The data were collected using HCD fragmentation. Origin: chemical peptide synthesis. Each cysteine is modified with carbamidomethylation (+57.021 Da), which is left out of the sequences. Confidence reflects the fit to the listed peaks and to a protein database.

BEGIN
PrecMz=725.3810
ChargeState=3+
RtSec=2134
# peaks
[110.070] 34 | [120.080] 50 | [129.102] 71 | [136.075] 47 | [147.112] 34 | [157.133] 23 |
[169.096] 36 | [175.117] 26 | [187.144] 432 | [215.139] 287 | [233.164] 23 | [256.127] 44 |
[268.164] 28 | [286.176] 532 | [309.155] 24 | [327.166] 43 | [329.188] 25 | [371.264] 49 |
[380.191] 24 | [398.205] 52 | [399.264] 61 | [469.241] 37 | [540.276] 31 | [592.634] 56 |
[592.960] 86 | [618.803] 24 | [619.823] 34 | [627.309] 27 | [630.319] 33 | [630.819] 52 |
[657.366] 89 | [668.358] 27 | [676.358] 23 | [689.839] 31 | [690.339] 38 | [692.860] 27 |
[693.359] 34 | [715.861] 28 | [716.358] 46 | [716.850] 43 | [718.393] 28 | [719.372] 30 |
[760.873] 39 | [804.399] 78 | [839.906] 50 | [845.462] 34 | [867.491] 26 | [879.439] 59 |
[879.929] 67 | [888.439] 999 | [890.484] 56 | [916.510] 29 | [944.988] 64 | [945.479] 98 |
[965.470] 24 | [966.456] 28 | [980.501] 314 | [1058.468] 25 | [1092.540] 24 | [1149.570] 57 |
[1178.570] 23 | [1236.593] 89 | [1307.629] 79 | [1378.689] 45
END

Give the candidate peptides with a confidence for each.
{"TIALPASAAAASGSDTAGMRGLGK": "99%"}

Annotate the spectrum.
{"y1-18": 129.10, "y1": 147.11, "int. PA": 169.10, "a2": 187.14, "b2": 215.14, "int. PAS": 256.13, "b3-18": 268.16, "b3": 286.18, "int. PASA": 327.17, "a4": 371.26, "int. PASAA": 398.21, "b4": 399.26, "int. PASAAA": 469.24, "y13^2": 618.80, "y21^3": 630.32, "y15^2": 689.84, "y15^2 M+1": 690.34, "y16-18^2": 716.36, "y16-17^2": 716.85, "y7": 718.39, "p-18^3": 719.37, "y17^2": 760.87, "y18^2": 804.40, "y19^2": 839.91, "b10": 867.49, "y20-18^2": 879.44, "y20-17^2": 879.93, "y20^2": 888.44, "y9": 890.48, "y21^2": 944.99, "y22^2": 980.50, "y11": 1092.54, "y12": 1149.57, "y13": 1236.59, "y14": 1307.63, "y15": 1378.69}